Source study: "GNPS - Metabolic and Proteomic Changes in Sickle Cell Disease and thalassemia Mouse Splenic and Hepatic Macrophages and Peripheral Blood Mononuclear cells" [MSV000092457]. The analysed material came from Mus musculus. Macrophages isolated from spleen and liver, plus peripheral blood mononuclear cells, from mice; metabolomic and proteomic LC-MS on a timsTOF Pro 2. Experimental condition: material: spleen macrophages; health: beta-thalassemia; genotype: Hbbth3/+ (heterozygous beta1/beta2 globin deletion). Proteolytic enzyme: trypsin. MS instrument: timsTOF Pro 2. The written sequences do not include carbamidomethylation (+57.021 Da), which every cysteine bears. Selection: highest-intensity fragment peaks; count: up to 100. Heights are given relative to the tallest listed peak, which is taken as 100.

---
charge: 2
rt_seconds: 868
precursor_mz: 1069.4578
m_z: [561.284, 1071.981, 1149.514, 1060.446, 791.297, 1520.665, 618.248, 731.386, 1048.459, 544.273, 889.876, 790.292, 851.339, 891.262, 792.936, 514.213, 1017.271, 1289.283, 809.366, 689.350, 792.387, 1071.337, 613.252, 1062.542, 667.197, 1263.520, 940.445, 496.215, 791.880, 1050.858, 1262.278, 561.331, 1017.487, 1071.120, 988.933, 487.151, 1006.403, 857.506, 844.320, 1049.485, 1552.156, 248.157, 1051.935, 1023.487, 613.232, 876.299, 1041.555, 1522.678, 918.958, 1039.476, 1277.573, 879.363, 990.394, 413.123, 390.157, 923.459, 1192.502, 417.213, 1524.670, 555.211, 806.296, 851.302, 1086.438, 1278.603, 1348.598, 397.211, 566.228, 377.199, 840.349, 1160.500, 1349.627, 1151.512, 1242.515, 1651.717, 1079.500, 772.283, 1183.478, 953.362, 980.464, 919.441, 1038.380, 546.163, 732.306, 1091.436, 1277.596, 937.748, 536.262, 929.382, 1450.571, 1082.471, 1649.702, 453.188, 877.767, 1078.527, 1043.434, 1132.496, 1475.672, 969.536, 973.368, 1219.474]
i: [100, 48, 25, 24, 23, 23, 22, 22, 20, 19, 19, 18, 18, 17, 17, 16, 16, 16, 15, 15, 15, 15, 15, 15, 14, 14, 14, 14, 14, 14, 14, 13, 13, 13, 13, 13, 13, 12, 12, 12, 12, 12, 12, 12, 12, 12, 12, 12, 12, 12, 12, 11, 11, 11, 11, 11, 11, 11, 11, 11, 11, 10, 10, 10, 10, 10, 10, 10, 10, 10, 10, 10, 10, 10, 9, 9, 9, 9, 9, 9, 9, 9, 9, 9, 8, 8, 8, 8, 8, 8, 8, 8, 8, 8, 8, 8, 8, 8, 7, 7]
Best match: MLDEEGDAQTEETQPSETK
How sure: high, 99%
Mods: none
Elemental formula: C85H136N22O40S
Calculated mass: 2136.9005 Da
Matched intensity: 27%
Backbone bonds with an ion: 12 of 18
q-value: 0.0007
Protein: Eukaryotic translation initiation factor 2 subunit 2 (Eif2s2, Q99L45)
Location: 24-42
Order not fixed by the main ion series: M1-D3, G6-D7, E12-T13, P15-S16, T18-K19
Peaks accounted for:
248.157	y2
377.199	y3
561.284	y5
689.350	y6
919.441	y8
1048.459	y9
1149.514	y10
1277.596	y11
1348.598	y12
1520.665	y14
1649.702	y15
889.876	y16²⁺
618.248	b5
790.292	b7
1219.474	b11
1132.496	y10-NH3
772.283	b7-H2O
1060.446	precursor-H2O²⁺
1278.603	y11 M+1